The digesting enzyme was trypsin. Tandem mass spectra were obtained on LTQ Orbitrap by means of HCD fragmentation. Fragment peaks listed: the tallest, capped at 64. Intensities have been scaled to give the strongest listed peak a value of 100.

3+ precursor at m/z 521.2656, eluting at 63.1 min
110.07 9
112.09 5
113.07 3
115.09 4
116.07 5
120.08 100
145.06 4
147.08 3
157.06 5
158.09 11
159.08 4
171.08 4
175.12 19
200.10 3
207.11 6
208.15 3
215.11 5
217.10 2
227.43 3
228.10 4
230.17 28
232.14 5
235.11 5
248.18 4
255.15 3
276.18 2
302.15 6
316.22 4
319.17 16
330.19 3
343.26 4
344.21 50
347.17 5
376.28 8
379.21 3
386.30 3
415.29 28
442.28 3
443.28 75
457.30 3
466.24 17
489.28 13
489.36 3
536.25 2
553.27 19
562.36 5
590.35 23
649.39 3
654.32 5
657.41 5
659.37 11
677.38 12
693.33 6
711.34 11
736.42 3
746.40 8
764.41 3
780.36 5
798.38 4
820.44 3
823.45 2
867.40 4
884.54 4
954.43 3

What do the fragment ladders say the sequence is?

In neutral form, the 3+ precursor at m/z 521.2656 has a mass of 1560.775 Da.

y-ion ladder, read starting at the C-terminus, from H2O plus a proton (19.018):
y1 175.12: +156.10 = R
y2 232.14: +57.02 = G
y3 319.17: +87.03 = S
y4 466.24: +147.07 = F
y5 553.27: +87.03 = S
y6 654.32: +101.05 = T
y7 711.34: +57.02 = G
y8 798.38: +87.04 = S
Subtracting the last y ion from MH+: 763.40 = an unassigned stretch

Here is the b series, read from the N-terminus and starting from a proton (1.007):
b1 344.21: +343.20 = N with the terminal +229.16
b2 443.28: +99.07 = V
b3 590.35: +147.07 = F
b4 677.38: +87.03 = S
b5 764.41: +87.03 = S

Peptide: (tmt)-NVFSSSGTSFSGR | calculated mass: 1560.774 Da.

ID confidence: 99%
Assignments: 120.08 (Imm-F) | 443.28 (b2) | 344.21 (b1) | 230.17 (cleaved tag) | 415.29 (a2) | 590.35 (b3) | 175.12 (y1) | 553.27 (y5) | 466.24 (y4) | 319.17 (y3) | 677.38 (b4) | 711.34 (y7) | 659.37 (b4-H2O) | 158.09 (y1-NH3) | 746.40 (b5-H2O) | 207.11 (int. FS-CO) | 693.33 (y7-H2O) | 302.15 (y3-NH3) | 235.11 (int. FS) | 232.14 (y2) | 215.11 (y2-NH3) | 780.36 (y8-H2O) | 347.17 (y7-H2O 2+) | 654.32 (y6) | 562.36 (a3) | 112.09 (Imm-R-NH3) | 798.38 (y8) | 867.40 (y9-H2O) | 145.06 (int. SG) | 159.08 (int. GT) | 316.22 (a1) | 649.39 (a4) | 736.42 (a5) | 954.43 (y10-H2O) | 764.41 (b5) | 536.25 (y5-NH3) | 217.10 (int. FS-H2O)